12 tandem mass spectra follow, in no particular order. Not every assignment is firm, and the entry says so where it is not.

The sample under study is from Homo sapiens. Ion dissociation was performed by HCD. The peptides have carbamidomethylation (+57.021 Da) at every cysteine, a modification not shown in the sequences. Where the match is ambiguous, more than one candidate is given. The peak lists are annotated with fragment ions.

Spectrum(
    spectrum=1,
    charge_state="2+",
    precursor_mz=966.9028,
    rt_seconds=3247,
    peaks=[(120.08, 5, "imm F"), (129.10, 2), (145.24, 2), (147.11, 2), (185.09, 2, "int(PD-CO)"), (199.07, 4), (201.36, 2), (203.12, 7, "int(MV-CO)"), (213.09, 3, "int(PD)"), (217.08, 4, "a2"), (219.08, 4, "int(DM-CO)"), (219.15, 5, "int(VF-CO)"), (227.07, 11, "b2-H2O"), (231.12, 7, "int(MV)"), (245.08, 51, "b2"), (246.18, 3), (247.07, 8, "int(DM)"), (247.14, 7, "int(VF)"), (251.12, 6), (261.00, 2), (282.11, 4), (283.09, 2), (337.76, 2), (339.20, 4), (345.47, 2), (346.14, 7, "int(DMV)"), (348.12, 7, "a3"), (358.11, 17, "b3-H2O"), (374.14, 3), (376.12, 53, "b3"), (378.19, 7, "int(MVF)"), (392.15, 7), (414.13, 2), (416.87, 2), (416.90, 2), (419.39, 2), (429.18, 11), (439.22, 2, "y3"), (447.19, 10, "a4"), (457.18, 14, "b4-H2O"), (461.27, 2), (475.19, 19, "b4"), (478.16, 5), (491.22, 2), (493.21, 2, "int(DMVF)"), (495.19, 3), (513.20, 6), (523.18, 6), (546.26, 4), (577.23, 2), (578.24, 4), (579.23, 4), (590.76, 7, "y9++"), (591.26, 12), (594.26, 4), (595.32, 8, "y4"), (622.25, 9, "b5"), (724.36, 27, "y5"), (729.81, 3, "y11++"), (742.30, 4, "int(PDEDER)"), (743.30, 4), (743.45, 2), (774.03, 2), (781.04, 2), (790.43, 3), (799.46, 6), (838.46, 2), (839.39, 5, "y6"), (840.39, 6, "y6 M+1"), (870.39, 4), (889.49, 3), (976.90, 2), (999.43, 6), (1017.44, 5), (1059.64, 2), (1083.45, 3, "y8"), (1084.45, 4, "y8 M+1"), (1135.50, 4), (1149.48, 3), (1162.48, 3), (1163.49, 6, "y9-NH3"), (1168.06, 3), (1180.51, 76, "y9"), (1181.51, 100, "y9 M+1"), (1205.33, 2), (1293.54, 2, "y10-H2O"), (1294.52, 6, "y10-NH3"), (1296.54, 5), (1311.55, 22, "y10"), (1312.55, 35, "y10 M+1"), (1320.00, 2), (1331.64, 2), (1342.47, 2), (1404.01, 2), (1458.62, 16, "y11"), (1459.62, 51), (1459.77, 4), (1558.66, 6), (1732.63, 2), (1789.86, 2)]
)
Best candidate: EDMVFMPDEDERKEY - firm, 99%

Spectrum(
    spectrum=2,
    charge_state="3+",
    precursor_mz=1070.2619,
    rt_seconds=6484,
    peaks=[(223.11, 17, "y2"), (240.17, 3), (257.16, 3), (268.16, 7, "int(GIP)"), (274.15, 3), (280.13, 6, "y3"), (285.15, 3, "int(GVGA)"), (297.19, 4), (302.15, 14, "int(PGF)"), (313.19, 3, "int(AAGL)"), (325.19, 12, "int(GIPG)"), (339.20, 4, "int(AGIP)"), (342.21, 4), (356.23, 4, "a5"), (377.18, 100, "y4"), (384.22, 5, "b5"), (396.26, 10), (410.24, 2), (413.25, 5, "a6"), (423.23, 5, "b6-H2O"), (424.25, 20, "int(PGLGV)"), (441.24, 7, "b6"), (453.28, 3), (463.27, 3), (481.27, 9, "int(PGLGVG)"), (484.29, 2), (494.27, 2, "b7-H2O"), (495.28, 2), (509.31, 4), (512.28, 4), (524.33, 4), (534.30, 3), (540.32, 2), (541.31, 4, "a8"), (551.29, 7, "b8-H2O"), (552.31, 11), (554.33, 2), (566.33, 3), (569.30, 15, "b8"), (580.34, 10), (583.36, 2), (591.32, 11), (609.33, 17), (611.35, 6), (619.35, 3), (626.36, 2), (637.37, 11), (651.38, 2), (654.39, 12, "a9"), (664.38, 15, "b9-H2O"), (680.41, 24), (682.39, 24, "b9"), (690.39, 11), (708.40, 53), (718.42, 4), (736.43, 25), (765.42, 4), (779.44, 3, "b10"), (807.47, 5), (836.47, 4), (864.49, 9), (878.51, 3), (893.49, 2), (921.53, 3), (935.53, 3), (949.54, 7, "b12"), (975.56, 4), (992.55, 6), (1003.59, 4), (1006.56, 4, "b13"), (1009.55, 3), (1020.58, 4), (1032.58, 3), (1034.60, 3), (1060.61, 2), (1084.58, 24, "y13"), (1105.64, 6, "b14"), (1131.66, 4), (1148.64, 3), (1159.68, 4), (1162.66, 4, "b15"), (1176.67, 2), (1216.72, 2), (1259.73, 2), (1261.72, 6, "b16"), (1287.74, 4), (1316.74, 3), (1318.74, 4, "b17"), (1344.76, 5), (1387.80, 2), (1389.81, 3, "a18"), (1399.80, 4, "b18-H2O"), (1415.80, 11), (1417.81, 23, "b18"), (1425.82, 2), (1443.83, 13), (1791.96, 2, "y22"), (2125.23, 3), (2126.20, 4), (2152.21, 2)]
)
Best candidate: AAAGLGAGIPGLGVGVGVPGLGVGAGVPGLGVGAGVPGFG - good, 90%

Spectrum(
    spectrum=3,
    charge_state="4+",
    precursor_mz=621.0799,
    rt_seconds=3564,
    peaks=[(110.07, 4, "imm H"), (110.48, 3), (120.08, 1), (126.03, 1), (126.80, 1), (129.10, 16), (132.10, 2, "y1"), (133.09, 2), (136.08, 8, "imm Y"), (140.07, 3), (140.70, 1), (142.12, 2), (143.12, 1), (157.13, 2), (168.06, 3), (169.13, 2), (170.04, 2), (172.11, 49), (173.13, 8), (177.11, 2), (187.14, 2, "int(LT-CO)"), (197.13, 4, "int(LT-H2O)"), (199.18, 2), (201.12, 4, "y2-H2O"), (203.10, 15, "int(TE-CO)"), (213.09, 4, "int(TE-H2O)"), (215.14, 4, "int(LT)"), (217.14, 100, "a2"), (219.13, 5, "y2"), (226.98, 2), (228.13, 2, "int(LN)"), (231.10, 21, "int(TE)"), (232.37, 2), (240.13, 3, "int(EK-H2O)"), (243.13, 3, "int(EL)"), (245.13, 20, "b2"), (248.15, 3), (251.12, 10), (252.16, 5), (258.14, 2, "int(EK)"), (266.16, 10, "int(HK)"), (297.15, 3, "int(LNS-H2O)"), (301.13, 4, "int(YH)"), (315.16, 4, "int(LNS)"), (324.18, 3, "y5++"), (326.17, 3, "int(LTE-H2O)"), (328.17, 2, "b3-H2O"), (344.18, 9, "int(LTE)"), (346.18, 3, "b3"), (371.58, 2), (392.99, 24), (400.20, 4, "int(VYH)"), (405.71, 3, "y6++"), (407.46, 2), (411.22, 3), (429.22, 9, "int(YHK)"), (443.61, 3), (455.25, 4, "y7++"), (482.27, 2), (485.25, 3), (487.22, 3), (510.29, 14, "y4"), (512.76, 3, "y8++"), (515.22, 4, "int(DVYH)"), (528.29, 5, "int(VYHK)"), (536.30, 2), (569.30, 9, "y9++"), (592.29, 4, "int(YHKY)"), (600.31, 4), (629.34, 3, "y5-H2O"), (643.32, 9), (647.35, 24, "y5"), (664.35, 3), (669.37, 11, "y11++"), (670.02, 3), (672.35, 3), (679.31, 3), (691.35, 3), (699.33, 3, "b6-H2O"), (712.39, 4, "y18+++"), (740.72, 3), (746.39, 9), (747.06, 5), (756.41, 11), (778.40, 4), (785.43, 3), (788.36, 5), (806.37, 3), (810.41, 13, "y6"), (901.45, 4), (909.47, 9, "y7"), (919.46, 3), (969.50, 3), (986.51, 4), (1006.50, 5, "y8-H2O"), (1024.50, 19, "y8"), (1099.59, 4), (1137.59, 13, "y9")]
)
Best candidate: MLTELEKALNSIIDVYHKYSL at M+1 - good, 90%

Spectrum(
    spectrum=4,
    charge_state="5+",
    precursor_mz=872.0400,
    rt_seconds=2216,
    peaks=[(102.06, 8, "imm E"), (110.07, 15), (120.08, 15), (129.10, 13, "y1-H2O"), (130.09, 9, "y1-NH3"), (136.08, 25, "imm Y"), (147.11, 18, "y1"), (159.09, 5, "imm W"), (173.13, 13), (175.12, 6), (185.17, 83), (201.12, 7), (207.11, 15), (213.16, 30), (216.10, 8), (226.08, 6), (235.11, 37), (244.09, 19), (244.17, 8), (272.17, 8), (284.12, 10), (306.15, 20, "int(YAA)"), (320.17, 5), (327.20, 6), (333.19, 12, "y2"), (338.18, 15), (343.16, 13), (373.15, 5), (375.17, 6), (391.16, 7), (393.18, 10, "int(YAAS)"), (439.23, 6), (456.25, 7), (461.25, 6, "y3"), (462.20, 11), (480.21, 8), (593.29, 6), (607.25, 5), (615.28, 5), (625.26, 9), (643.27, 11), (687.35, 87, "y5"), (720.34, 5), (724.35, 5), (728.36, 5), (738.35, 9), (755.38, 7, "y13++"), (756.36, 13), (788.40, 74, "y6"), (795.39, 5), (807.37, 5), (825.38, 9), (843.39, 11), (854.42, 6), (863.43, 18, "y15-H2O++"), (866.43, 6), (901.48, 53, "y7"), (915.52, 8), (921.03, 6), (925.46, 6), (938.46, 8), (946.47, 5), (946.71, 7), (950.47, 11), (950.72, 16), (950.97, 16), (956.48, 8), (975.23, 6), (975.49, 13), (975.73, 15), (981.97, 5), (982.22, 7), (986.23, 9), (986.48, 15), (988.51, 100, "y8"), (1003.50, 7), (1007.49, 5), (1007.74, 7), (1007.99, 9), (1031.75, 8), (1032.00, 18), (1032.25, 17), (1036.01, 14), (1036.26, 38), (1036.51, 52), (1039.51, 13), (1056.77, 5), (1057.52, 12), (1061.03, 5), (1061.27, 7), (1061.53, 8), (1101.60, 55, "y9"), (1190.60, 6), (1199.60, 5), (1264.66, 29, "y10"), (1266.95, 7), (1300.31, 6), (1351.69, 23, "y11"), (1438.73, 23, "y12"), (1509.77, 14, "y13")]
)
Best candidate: AWKADSSPVKAGVETTTPSKQSNNKYAASSYLSLTPEQWK - good, 90%

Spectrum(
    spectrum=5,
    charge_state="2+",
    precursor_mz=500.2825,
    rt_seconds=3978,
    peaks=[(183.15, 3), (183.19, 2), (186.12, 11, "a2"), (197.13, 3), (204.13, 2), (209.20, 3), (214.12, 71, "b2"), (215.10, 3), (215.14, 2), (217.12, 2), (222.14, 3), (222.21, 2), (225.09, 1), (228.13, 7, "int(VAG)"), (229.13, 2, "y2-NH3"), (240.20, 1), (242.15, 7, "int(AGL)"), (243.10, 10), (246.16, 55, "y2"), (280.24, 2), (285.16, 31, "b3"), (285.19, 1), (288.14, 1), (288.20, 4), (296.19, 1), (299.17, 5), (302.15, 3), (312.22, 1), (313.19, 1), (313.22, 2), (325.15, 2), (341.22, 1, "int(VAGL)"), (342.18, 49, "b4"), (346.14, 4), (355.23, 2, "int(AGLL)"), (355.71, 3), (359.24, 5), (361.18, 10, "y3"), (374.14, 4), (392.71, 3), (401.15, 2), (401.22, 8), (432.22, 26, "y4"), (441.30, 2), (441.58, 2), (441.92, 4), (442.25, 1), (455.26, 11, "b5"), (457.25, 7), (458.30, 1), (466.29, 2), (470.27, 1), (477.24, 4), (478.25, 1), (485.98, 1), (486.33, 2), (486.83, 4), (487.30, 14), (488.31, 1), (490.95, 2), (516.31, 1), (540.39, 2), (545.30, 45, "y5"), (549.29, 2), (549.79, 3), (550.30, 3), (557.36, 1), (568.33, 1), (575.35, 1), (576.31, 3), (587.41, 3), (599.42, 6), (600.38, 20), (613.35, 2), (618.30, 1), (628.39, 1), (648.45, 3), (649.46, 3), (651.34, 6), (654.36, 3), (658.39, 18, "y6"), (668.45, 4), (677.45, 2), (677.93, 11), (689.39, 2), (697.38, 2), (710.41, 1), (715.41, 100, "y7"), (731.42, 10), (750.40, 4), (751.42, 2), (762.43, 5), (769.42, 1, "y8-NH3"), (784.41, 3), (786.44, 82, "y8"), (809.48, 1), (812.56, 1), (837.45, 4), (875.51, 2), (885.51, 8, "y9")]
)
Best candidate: (carb)-AVAGLLADAR - firm, 99%

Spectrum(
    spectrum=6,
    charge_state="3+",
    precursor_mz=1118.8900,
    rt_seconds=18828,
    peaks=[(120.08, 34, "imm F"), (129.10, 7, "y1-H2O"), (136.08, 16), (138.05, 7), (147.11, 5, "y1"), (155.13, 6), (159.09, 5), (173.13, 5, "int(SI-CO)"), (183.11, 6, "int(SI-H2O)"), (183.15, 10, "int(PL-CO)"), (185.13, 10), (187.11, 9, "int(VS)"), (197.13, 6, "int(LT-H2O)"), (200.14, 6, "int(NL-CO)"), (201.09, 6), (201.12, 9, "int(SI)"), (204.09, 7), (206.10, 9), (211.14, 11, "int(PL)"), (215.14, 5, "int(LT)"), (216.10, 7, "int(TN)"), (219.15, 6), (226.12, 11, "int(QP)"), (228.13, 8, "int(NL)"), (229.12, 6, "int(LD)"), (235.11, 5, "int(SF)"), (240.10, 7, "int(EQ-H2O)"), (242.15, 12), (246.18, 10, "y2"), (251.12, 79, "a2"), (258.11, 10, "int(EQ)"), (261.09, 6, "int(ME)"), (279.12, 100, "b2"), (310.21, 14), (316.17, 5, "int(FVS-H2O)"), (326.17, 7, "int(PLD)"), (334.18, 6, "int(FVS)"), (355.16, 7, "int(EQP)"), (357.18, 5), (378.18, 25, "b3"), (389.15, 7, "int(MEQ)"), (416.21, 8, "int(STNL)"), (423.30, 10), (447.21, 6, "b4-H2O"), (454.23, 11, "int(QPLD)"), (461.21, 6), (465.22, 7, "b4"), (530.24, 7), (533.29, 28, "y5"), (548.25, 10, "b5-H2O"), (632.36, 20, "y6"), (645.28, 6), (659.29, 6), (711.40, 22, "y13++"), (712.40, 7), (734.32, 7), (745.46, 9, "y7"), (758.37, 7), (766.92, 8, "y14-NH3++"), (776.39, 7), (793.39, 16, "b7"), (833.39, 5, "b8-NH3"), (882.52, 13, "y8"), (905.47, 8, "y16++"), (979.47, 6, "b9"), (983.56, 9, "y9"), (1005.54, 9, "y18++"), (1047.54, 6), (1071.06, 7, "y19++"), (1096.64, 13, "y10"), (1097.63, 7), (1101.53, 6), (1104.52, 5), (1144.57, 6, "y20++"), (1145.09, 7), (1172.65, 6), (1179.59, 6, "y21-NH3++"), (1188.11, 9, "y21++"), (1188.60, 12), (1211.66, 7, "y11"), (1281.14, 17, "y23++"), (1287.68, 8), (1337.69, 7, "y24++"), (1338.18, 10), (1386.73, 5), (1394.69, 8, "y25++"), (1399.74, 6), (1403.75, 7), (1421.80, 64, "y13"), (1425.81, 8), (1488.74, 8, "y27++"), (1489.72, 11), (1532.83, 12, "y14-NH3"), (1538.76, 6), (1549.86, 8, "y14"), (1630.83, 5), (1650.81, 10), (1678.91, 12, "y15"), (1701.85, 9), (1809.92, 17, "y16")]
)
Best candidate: MFVSTNLGESFMSIMEQPLDLTHIVGTEVK at M+1 - good, 90%

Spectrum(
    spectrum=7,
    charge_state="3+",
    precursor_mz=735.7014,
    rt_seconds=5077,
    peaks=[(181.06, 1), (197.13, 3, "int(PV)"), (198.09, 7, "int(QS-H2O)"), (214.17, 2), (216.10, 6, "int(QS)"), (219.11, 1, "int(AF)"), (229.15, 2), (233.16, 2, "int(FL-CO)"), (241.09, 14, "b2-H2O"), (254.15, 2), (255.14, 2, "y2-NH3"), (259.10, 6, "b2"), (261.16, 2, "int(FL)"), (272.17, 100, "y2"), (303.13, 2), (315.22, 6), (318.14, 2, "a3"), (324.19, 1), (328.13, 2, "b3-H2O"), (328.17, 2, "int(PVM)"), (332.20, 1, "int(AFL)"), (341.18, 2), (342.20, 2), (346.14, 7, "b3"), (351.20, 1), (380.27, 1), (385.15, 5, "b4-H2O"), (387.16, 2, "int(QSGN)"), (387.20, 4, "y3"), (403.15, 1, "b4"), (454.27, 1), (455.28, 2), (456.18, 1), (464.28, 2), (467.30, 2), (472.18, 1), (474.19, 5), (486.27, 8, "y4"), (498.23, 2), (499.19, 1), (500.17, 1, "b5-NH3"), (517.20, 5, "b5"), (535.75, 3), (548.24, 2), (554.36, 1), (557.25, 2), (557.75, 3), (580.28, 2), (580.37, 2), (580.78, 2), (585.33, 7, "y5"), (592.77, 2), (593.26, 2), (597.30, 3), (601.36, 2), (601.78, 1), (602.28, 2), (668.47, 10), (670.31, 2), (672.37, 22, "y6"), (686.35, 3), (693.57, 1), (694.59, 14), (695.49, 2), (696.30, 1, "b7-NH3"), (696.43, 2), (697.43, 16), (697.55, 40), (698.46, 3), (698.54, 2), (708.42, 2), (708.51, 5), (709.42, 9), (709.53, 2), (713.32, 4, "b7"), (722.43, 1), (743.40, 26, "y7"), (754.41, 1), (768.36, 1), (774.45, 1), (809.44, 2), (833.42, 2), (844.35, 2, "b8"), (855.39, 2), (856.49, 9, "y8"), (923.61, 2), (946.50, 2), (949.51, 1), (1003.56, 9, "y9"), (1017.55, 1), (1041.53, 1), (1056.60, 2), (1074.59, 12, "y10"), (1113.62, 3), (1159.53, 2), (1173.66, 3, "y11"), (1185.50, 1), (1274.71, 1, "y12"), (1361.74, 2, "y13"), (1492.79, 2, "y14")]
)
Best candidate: (carb)-SQSGNPVMSTVAFLASVVDPR - firm, 99%

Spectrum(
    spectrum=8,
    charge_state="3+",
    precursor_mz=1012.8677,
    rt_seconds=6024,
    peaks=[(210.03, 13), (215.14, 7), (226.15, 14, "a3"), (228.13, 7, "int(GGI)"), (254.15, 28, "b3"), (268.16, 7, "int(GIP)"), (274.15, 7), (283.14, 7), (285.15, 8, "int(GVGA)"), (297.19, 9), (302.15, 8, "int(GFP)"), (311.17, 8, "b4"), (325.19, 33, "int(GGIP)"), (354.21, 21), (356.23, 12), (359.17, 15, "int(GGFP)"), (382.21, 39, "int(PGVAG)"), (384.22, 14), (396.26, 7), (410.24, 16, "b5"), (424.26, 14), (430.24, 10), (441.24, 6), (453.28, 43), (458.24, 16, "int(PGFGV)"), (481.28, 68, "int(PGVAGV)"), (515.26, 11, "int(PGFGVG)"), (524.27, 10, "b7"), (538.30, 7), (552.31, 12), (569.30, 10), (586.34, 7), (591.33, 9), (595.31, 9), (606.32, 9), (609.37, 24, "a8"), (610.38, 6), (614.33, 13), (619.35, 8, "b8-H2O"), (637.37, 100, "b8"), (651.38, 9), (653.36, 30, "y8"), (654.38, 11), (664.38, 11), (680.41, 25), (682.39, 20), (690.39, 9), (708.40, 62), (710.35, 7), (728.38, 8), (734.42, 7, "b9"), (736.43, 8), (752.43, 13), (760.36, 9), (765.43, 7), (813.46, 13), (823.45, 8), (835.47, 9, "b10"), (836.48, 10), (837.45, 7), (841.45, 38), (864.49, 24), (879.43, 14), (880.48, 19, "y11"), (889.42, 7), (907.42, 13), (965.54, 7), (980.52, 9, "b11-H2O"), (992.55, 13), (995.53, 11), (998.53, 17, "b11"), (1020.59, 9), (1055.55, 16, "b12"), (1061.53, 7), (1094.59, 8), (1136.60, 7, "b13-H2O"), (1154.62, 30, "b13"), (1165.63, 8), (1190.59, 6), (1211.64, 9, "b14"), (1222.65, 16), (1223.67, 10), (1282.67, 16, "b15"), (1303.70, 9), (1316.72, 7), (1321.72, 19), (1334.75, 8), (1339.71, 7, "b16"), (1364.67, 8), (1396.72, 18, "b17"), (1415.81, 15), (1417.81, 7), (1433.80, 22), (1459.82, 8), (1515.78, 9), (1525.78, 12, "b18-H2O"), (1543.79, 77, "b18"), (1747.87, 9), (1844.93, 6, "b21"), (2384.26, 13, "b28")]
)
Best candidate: PGVGVGGIPTYGVGAGGFPGFGVGVGGIPGVAGVPG - firm, 99%

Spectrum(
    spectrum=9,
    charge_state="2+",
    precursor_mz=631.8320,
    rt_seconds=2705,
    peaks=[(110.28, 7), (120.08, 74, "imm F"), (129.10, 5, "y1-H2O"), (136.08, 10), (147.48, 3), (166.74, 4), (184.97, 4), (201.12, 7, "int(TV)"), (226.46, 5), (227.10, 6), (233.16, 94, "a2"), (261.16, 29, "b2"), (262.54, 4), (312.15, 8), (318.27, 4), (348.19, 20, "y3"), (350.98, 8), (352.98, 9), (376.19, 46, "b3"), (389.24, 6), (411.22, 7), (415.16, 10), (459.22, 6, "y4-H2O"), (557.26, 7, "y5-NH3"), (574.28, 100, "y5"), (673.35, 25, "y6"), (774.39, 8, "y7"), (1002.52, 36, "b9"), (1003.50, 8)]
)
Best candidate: FLDLTVPESNK - firm, 99%

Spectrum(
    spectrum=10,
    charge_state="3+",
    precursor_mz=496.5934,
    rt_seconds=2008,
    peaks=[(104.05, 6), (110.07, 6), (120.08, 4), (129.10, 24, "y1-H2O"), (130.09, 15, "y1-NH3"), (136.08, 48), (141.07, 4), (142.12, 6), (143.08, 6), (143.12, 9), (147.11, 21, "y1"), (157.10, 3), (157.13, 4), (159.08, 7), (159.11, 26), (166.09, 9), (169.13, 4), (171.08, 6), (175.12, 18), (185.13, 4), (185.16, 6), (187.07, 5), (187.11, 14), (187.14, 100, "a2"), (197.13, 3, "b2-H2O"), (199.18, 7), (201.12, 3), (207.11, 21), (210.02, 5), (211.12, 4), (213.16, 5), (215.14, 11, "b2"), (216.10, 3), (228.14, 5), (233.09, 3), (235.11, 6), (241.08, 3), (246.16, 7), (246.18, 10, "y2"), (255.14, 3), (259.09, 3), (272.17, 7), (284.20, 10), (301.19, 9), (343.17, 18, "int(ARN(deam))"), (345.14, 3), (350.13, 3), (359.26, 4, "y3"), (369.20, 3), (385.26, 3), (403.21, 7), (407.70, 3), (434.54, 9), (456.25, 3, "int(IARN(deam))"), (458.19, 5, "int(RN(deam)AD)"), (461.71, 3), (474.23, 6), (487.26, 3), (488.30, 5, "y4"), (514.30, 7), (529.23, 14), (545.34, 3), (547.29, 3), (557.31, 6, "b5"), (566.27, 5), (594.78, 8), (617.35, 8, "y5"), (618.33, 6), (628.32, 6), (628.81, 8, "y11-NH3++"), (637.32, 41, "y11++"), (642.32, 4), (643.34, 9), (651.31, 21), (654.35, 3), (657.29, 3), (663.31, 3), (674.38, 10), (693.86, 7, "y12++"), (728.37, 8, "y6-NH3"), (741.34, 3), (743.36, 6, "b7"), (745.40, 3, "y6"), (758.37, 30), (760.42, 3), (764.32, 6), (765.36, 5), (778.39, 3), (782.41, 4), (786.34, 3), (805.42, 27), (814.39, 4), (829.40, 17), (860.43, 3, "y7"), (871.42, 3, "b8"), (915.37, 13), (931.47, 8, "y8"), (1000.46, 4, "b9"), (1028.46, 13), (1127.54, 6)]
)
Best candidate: TIARN(deam)ADQEELVK - firm, 99%

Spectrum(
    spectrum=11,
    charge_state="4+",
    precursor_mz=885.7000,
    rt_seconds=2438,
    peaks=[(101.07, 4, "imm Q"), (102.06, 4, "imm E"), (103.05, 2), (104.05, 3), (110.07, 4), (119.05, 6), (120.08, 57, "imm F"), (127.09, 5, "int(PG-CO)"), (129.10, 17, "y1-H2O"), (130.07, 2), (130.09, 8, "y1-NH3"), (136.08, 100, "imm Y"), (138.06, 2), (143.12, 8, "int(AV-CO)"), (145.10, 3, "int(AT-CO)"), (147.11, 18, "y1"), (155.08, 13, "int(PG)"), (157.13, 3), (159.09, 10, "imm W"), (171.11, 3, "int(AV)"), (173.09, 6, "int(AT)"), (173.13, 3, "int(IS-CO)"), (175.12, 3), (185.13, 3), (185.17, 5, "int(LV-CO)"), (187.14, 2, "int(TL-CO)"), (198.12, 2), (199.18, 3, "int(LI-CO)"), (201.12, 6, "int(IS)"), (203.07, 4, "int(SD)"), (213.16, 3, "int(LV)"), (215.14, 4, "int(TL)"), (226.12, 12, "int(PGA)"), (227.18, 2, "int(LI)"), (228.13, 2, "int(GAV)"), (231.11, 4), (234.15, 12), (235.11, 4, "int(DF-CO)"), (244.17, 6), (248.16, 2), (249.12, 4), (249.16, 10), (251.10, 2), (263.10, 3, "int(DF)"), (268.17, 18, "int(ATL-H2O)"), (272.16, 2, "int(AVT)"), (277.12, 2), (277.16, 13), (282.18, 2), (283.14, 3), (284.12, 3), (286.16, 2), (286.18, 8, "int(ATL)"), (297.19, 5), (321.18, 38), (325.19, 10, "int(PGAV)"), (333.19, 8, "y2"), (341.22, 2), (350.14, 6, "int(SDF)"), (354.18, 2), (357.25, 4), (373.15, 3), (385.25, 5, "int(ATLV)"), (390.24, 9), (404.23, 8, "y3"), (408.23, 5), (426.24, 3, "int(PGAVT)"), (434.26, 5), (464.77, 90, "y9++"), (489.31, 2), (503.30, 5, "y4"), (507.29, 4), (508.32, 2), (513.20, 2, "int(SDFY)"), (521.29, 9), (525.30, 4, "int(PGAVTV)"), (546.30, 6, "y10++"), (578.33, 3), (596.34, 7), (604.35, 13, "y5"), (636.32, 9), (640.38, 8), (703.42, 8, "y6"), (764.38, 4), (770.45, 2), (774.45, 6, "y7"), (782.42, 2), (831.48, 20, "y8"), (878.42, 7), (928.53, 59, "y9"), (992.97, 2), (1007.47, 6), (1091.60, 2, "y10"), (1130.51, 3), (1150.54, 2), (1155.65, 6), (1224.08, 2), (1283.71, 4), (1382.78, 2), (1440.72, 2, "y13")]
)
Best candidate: FPPSSEELQAN(deam)KATLVCLISDFYPGAVTVAWK - tentative, 45%; FPPSSEELQ(deam)ANKATLVCLISDFYPGAVTVAWK - speculative, 35%; FPPSSEELQANKATLVCLISDFYPGAVTVAWK at M+1 - speculative, 10%

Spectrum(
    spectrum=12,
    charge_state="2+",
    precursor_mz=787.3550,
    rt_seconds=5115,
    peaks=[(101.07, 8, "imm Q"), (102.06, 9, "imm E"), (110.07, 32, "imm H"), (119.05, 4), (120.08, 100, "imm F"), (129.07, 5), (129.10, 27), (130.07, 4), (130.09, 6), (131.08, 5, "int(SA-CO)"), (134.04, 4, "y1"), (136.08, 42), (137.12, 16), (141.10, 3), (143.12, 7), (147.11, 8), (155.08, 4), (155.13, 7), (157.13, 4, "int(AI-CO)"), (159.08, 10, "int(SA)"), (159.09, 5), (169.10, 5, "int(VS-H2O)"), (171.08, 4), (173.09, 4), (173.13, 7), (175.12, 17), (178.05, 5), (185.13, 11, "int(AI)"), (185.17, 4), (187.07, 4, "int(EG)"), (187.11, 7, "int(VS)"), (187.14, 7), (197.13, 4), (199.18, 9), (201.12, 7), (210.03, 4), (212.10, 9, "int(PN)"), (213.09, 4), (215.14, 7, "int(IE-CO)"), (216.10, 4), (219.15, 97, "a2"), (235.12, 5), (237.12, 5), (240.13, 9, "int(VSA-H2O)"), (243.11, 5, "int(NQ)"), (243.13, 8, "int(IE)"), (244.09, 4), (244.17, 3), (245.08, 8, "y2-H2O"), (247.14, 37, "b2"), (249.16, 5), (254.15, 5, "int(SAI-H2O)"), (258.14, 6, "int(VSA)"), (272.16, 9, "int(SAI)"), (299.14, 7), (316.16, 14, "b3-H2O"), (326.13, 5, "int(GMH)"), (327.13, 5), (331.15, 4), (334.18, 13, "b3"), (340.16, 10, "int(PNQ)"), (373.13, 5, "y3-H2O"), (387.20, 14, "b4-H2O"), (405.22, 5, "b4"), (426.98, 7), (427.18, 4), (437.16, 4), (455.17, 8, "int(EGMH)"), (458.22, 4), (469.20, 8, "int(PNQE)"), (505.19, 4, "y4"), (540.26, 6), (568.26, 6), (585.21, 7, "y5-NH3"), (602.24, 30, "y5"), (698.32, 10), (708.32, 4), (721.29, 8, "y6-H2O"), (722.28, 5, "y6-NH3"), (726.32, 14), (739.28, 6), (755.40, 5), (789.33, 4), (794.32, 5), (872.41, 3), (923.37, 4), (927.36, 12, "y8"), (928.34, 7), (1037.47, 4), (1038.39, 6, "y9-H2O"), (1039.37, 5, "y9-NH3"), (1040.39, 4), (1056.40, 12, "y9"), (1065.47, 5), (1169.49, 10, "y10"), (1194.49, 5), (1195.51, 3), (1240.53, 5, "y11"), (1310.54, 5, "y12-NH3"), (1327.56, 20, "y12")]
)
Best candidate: FVSAIEGMHPNQED - firm, 99%